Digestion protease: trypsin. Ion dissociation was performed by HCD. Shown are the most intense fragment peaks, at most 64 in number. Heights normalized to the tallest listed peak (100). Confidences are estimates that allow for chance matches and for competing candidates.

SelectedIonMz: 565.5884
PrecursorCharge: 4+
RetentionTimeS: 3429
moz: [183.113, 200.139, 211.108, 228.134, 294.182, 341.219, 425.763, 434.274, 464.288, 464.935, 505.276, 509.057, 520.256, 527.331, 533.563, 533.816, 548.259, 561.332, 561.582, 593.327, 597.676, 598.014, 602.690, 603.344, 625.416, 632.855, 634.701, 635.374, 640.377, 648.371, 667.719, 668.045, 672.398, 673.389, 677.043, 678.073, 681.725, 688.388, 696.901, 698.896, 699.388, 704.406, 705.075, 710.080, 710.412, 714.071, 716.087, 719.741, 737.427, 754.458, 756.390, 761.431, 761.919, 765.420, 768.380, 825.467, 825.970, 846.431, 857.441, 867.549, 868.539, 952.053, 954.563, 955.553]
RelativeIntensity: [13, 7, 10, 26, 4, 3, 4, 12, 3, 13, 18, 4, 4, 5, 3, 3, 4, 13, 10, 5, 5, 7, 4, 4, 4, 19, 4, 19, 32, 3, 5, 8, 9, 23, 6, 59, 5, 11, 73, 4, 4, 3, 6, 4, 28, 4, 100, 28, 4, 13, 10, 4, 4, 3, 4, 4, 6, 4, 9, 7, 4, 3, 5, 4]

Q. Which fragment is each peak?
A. a2 at 200.14; b2-NH3 at 211.11; b2 at 228.13; b3 at 341.22; b7-NH3^2+ at 425.76; b7^2+ at 434.27; y11^3+ at 464.94; internal-IRKE at 527.33; prec-NH3^4+ at 561.33; prec-NH3^4+ isotope at 561.58; y14^3+ at 602.69; y15^3+ at 640.38; y10^2+ at 648.37; y16^3+ at 678.07; y11-NH3^2+ at 688.39; y11^2+ at 696.90; b17^3+ at 705.08; y17^3+ at 716.09; y12^2+ at 761.43; y13^2+ at 825.47; y13^2+ isotope at 825.97; b7 at 867.55; y7 at 954.56

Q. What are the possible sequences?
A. LNIIRKEPGQRLLFRFMK (almost certain, 99%)

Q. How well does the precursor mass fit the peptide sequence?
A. The calculated value is m/z 565.5872, and the resulting error is +2.1 ppm.

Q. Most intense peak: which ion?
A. The peak at m/z 716.087 is assigned to y17^3+, which represents the last 17 residues (NIIRKEPGQRLLFRFMK), charge 3+.

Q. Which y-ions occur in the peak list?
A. y7, y10, y11, y12, y13, y14, y15, y16 and y17.